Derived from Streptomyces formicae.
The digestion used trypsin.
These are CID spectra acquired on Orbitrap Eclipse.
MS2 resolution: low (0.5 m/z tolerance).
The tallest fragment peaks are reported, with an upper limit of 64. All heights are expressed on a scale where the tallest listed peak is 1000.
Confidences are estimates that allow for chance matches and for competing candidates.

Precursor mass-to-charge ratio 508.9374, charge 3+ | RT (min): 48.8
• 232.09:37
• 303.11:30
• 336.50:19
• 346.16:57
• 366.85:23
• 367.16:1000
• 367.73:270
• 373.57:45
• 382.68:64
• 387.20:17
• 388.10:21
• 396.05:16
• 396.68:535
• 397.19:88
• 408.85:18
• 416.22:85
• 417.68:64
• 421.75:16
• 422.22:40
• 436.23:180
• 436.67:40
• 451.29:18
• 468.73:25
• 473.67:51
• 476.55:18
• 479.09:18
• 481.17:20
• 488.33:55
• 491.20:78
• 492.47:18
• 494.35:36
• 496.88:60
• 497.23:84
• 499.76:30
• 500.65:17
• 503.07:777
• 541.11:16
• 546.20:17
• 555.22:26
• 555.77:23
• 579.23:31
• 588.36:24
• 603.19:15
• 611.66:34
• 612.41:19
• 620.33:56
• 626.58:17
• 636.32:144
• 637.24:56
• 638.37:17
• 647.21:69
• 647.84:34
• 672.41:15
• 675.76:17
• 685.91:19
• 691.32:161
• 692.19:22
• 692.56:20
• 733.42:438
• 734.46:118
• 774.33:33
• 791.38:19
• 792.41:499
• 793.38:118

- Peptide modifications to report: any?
  Yes, it carries a TMTpro tag on the N-terminus.

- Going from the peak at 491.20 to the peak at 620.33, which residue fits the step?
  The interval measures 129.13 and matches glutamate (E), residue mass 129.04.

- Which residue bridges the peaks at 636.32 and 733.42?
  Gap of 97.10 observed, consistent with residue mass 97.05 for proline (P).

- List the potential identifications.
  [TMTpro]-ADEATPGYIAGR, 99%

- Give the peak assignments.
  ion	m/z
y2+	232.09
y3+	303.11
y4+	416.22
y5+	579.23
y6+	636.32
y7+	733.42
y7++	367.16
y8++	417.68
b2+	491.20
b3+	620.33
b4+	691.32
b5+	792.41
b5++	396.68
b8++	555.22
b5-H2O+	774.33
b6-H2O++	436.23
precursor-H2O+++	503.07
y6+ isotope	637.24
b4+ isotope	692.19
y7+ isotope	734.46
b5+ isotope	793.38

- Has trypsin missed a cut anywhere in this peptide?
  There are none.

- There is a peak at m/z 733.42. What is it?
  m/z 733.42 is identified as y7+, representing the last 7 residues (PGYIAGR), charge 1+.